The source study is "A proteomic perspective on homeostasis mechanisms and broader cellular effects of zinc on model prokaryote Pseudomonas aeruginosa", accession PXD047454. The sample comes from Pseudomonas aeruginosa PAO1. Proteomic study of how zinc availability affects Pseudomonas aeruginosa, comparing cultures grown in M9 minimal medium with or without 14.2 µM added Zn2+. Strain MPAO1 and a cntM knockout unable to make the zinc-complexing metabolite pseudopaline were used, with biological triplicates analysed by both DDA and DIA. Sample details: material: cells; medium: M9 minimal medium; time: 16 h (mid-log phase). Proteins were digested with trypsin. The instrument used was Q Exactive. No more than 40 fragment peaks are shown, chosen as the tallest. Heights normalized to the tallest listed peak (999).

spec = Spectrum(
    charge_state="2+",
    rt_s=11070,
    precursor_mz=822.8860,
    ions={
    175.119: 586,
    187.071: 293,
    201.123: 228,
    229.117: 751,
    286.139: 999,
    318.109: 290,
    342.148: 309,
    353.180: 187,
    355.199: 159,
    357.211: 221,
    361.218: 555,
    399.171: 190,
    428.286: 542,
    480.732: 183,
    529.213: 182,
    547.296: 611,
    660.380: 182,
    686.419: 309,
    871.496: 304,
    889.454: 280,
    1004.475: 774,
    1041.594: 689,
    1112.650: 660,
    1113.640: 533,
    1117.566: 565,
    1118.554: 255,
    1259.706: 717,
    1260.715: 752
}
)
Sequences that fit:
#1 [Gln->pyro-Glu]-QVMGELDNDIWSVR (confidence 0.99)
Modified residues: cyclisation to pyroglutamate on the N-terminus
Molecular formula: C71H109N19O24S
Matched intensity: 35%
Taxon: Pseudomonas aeruginosa
Neutral mass: 1643.757 Da
Stretches of unproven order: Q1-M3, N8-D9, S12-V13
Fragment annotation:
* 175.119 = y_1 +R
* 361.218 = y_3 +SV
* 547.296 = y_4 +W
* 660.380 = y_5 +I
* 889.454 = y_7 +ND
* 1004.475 = y_8 +D
* 1117.566 = y_9 +L
* 342.148 = b_3 +[Gln->pyro-Glu]-QVM
* 399.171 = b_4 +G
* 318.109 = internal MGE
Looks chimeric with: DLGVFAGLANPLTVTR, 2+, precursor 822.46. Ions: b_2 229.117, b_3 286.139, y_6 686.419, y_8 871.496, y_12 1259.706